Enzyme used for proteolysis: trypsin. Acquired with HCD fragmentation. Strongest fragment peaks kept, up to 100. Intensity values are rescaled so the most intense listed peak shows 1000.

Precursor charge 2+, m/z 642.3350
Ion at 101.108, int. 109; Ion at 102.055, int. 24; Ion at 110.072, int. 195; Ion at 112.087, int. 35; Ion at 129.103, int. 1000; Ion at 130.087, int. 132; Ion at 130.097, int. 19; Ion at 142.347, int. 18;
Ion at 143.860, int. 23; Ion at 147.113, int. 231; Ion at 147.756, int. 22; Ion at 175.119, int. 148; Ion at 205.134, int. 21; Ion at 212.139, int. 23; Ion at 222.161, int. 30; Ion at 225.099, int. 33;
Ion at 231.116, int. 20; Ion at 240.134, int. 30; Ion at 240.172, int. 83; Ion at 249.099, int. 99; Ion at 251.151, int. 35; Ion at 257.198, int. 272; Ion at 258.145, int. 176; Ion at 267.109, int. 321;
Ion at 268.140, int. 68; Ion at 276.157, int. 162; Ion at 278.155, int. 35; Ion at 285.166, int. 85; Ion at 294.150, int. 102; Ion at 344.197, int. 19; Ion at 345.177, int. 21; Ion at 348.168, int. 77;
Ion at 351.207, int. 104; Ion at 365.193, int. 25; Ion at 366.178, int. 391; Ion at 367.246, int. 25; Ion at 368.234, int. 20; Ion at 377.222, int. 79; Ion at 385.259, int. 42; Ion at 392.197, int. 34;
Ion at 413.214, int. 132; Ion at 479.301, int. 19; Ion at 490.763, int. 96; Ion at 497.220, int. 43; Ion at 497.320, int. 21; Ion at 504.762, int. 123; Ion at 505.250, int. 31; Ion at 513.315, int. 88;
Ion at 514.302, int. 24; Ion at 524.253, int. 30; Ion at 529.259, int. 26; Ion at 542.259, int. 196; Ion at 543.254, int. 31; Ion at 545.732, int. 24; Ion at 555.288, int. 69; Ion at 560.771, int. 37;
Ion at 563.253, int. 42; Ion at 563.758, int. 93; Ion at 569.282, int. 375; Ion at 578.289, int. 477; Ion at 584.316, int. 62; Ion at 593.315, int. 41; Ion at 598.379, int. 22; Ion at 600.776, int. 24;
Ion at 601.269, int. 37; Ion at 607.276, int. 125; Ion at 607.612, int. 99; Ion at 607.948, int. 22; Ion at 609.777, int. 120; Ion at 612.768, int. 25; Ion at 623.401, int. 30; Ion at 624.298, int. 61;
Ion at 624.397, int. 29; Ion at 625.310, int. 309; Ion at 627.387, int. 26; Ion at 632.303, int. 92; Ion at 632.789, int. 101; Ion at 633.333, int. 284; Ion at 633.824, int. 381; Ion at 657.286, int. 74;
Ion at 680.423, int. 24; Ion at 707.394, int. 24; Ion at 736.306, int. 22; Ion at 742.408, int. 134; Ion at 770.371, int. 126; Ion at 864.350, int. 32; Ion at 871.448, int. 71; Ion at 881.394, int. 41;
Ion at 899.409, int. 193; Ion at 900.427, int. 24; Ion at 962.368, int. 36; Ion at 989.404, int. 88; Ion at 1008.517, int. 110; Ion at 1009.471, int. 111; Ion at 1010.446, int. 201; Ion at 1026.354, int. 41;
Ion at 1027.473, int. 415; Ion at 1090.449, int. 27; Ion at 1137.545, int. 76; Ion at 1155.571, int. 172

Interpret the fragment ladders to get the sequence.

The precursor has m/z 642.3350 and charge 2+, which gives a neutral mass of 1282.655 Da.

y ions: C-terminus first, starting mass water plus a proton (19.018):
y1 147.113: +128.095 = K
y2 276.157: +129.044 = E
y3 413.214: +137.057 = H
y4 542.259: +129.045 = E
y5 657.286: +115.027 = D
y6 770.371: +113.085 = L/I
y7 899.409: +129.038 = E
y8 1027.473: +128.064 = Q
y9 1155.571: +128.098 = K
Between the last y ion and the whole peptide (MH+): 128.09 = K

b series, read from the N-terminus, beginning at a proton (1.007):
b2 257.198: +256.191 = perhaps K + K
b3 385.259: +128.061 = Q
b4 514.302: +129.043 = E
b5 627.387: +113.085 = L/I
b6 742.408: +115.021 = D
b7 871.448: +129.040 = E
b8 1008.517: +137.069 = H
b9 1137.545: +129.028 = E
Final b -> MH+ less water: 128.11 = K

For the matched peptide, KKQELDEHEK, the calculated mass is 1282.652 Da. Telling L from I takes more than these masses.

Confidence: confident
Explained peaks: a1 101.108, immonium E 102.055, immonium H 110.072, y1-H2O 129.103, y1-NH3 130.087, y1 147.113, b2-NH3 240.172, internal-EH-H2O 249.099, b2 257.198, y2-H2O 258.145, internal-EH 267.109, y2 276.157, b3-H2O 367.246, b3-NH3 368.234, b3 385.259, y3 413.214, b8^2 504.762, b4 514.302, y4-H2O 524.253, y4 542.259, b9-NH3^2 560.771, b9^2 569.282, y9^2 578.289, b5 627.387, p-H2O^2 633.333, p-NH3^2 633.824, y5 657.286, b6 742.408, y6 770.371, b7 871.448, y7-H2O 881.394, y7 899.409, b8 1008.517, y8-H2O 1009.471, y8-NH3 1010.446, y8 1027.473, b9 1137.545, y9 1155.571